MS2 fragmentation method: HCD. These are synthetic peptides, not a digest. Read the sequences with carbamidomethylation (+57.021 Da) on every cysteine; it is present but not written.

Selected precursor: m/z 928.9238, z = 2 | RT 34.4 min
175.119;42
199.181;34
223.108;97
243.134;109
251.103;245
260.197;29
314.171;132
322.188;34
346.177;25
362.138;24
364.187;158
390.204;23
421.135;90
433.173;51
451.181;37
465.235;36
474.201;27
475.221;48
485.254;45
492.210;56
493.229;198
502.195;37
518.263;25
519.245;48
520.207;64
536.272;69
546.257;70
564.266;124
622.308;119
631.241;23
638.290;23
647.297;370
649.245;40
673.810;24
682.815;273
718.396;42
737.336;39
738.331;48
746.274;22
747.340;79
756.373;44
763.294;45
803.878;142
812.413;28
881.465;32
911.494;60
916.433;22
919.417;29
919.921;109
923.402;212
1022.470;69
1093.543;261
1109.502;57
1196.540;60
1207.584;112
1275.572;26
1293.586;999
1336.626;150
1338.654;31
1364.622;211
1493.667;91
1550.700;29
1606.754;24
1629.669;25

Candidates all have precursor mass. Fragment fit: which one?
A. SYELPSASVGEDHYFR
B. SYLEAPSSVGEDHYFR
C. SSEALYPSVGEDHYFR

Final answer: B, SYLEAPSSVGEDHYFR.

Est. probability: 0.99
Peak annotations:
mz,ion
175.119,y1+
322.188,y2+
485.254,y3+
622.308,y4+
737.336,y5+
923.402,y7+
1022.470,y8+
1109.502,y9+
1196.540,y10+
1293.586,y11+
647.297,y11++
1364.622,y12+
682.815,y12++
1493.667,y13+
747.340,y13++
1606.754,y14+
803.878,y14++
251.103,b2+
364.187,b3+
493.229,b4+
564.266,b5+
1275.572,y11-H2O+
638.290,y11-H2O++
673.810,y12-H2O++
738.331,y13-H2O++
346.177,b3-H2O+
475.221,b4-H2O+
546.257,b5-H2O+
916.433,b9-H2O+
223.108,a2+
465.235,a4+
536.272,a5+
919.921,p-H2O++
243.134,int(LE)
314.171,int(LEA)